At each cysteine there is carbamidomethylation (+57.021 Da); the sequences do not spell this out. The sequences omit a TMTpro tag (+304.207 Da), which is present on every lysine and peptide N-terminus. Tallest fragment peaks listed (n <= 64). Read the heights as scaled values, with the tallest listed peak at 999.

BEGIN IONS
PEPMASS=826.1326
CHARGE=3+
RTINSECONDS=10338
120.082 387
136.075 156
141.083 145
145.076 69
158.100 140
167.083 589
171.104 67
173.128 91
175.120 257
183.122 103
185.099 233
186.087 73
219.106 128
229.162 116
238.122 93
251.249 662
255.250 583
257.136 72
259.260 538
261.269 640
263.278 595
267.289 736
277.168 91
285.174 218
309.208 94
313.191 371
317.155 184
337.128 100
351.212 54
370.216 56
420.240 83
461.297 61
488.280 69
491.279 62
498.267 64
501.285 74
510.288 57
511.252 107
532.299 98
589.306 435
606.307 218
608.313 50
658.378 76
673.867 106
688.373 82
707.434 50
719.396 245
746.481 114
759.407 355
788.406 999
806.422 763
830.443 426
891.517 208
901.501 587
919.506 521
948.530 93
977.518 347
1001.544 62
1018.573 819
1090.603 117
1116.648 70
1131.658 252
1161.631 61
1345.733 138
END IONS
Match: DADLSLVLPSALFAAVGTAGQR
Confidence: high, 99%
Modified residues: only the fixed ones; Formula: C104[13C]7H183N27[15N]2O34; Error: +4.1 ppm; Backbone bonds with an ion: 16 of 21; Measured neutral mass: 2475.376 Da; Cleavage: one end was not made by the enzyme; Residues the ladder does not order: P9-S10, G17-Q21
Matched peaks: 120.08 -> imm(F) | 175.12 -> y1 | 186.09 -> internal GQ | 420.24 -> b1 | 491.28 -> b2 | 589.31 -> y6 | 606.31 -> b3 | 688.37 -> y7 | 719.40 -> b4 | 759.41 -> y8 | 788.41 -> b5-H2O | 806.42 -> b5 | 830.44 -> y9 | 891.52 -> a6 | 901.50 -> b6-H2O | 919.51 -> b6 | 977.52 -> y10 | 1018.57 -> b7 | 1090.60 -> y11 | 1131.66 -> b8 | 1161.63 -> y12 | 1345.73 -> y14

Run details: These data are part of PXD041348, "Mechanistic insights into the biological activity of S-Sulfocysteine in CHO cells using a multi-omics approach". In terms of species, the sample is from Cricetulus griseus. Sample conditions: run type: fraction series; strain: CHO-K1 GS; material: cells; extract: tryptic peptides, high pH reversed-phase fraction; fraction: fraction 4. Cleavage enzyme: trypsin. Acquisition instrument: timsTOF Pro.